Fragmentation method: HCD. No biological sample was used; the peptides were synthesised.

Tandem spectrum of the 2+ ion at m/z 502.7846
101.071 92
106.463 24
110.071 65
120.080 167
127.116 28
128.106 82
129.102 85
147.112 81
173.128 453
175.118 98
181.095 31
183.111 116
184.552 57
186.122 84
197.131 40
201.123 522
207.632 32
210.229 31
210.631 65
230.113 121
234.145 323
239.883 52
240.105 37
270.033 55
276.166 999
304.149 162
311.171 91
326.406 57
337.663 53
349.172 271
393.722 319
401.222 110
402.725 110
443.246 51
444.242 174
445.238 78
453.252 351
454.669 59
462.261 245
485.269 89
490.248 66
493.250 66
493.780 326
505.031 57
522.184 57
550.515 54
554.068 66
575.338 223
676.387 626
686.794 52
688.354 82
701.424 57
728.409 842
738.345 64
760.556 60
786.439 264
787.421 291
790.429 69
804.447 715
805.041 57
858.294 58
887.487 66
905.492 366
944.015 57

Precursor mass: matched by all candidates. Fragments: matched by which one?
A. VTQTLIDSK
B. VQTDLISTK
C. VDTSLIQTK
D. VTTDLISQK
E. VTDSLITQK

A, namely VTQTLIDSK. Matched b and y ions by option: 11 for A, 4 for B, 3 for C, 6 for D and 6 for E.

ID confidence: confident
Peak annotations:
804.45	y7
676.39	y6
201.12	b2
173.13	a2
905.49	y8
453.25	y8 2+
493.78	precursor-H2O 2+
234.15	y2
393.72	y7-H2O 2+
787.42	y7-NH3
349.17	y3
786.44	y7-H2O
462.26	y4
575.34	y5
444.24	y4-H2O
230.11	TQ internal
183.11	b2-H2O
402.73	y7 2+
101.07	imm(Q)
311.17	b3-H2O
129.10	y1-H2O
147.11	y1
887.49	y8-H2O
443.25	TLID internal